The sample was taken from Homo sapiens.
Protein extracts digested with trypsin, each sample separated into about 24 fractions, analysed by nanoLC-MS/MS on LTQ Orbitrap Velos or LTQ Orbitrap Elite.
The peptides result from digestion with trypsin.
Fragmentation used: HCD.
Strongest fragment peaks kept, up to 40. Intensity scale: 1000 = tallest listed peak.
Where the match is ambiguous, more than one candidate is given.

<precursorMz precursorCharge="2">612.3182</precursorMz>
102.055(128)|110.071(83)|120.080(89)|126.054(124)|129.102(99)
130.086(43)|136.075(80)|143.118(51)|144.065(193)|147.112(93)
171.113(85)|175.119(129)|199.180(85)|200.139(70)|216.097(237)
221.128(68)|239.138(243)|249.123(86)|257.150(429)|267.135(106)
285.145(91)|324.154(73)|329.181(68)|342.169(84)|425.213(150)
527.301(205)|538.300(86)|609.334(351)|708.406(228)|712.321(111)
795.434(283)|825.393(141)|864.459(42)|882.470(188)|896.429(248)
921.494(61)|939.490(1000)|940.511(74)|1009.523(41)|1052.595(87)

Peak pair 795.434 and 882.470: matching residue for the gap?
The two peaks differ by 87.036; this matches serine (S), residue mass 87.032.

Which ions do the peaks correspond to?
y1 175.119; y3 425.213; y4 538.300; y5 609.334; y6 708.406; y7 795.434; y8 882.470; y9 939.490; b2 285.145; b3 342.169; y8-18 864.459; y9-18 921.494; b2-18 267.135; b3-18 324.154; a1 144.065; a2 257.150; LG-28 internal 143.118; LG internal 171.113; immonium E 102.055; immonium Y 136.075

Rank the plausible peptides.
(ac)-ELGSSVALYSR
Match confidence: very strong

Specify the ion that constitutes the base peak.
The ion observed at m/z 939.490 is y9. It represents the last 9 residues (GSSVALYSR), charge 1+.

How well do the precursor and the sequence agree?
Using the theoretical m/z of 612.3170, one obtains an error of +2.0 ppm.